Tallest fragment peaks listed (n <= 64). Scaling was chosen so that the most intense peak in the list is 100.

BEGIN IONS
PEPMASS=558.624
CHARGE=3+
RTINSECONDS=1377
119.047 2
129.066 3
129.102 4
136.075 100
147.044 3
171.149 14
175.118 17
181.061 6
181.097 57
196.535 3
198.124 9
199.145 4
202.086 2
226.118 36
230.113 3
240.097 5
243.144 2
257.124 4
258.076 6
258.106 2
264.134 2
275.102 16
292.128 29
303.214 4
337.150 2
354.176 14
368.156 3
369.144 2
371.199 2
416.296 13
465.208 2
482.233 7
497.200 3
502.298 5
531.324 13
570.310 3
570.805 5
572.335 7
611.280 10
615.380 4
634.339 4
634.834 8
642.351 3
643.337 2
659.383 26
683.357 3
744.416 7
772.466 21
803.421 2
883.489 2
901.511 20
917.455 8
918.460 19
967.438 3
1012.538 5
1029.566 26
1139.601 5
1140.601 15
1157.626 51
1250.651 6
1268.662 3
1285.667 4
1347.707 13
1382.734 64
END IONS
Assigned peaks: 136.075 (Imm-Y), 175.118 (y1+), 198.124 (internal QP-CO), 226.118 (internal QP), 230.113 (internal QE-CO), 240.097 (internal QE-H2O), 257.124 (internal QQ), 258.106 (internal QE), 264.134 (a2+), 275.102 (b2-NH3+), 292.128 (b2+), 303.214 (y2+), 354.176 (internal QPQ), 416.296 (y3+), 482.233 (internal QPQQ), 531.324 (y4+), 570.310 (y9-H2O++), 570.805 (y9-NH3++), 611.280 (internal PQQQE), 634.339 (y10-H2O++), 634.834 (y10-NH3++), 642.351 (y5-NH3+), 643.337 (y10++), 659.383 (y5+), 683.357 (y11-NH3++), 772.466 (y6+), 883.489 (y7-H2O+), 901.511 (y7+), 1012.538 (y8-NH3+), 1029.566 (y8+), 1139.601 (y9-H2O+), 1140.601 (y9-NH3+), 1157.626 (y9+), 1268.662 (y10-NH3+), 1285.667 (y10+), 1382.734 (y11+)
Peptide candidates:
1) YQPQQQEIQDLKR (99%)
Modified residues: none
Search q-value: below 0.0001
Protein match: CAP-Gly domain-containing protein (SMACR_07211, A0A8S8ZTB6)
Location: 448-460
Species: Sordaria macrospora
Neutral mass: 1672.850 Da
Order taken from the database: Y1-Q2

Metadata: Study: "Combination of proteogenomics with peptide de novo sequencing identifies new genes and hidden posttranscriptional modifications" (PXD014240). Biological source: Sordaria macrospora. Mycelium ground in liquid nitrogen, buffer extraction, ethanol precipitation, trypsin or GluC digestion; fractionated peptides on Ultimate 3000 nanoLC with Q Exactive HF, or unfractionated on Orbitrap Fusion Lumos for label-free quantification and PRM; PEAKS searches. Sample conditions: strain: R19027 (wild type); genotype: wild type; genome: PRJNA391581; material: mycelium; time: 7 days; medium: BMM liquid medium; method: trypsin digestion, pH 8. Proteins were cut into peptides with trypsin.